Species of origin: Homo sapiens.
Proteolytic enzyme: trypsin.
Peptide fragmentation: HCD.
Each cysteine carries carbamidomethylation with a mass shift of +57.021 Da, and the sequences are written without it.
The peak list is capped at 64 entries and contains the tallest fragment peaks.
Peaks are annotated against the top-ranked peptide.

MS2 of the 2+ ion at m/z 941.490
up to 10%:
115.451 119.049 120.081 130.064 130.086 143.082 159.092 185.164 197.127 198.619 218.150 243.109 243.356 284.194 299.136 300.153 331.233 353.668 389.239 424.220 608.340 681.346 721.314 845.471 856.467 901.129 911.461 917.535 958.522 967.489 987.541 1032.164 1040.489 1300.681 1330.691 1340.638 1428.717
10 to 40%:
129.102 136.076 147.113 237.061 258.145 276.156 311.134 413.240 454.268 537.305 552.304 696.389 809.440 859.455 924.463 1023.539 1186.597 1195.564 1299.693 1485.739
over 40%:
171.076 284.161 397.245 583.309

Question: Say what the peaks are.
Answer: y1+ +K = 147.11, y2+ +E = 276.16, y3+ +L = 389.24, y4+ +Y = 552.30, y5+ +E = 681.35, y6+ +K = 809.44, y7+ +D = 924.46, y8+ +V = 1023.54, y9+ +Y = 1186.60, y10+ +L = 1299.69, y11+ +E = 1428.72, y12+ +G = 1485.74, y14++ +LL = 856.47, b1+ +(ac)-Q = 171.08, b2+ +L = 284.16, b3+ +L = 397.25, b4+ +G = 454.27, b5+ +E = 583.31, b6+ +L = 696.39, b7+ +Y = 859.46, b8+ +V = 958.52, b11+ +DKE = 1330.69, y1-H2O+ = 129.10, y1-NH3+ = 130.09, y2-H2O+ = 258.15, a1+ = 143.08, LGE internal = 300.15, LLGE internal = 413.24, immonium Y = 136.08

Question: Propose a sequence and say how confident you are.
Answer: (ac)-QLLGELYVDKEYLEK (prob. 90%)

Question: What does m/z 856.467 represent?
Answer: The annotation at m/z 856.467 is y14++, which stands for the last 14 residues (LLGELYVDKEYLEK), charge 2+.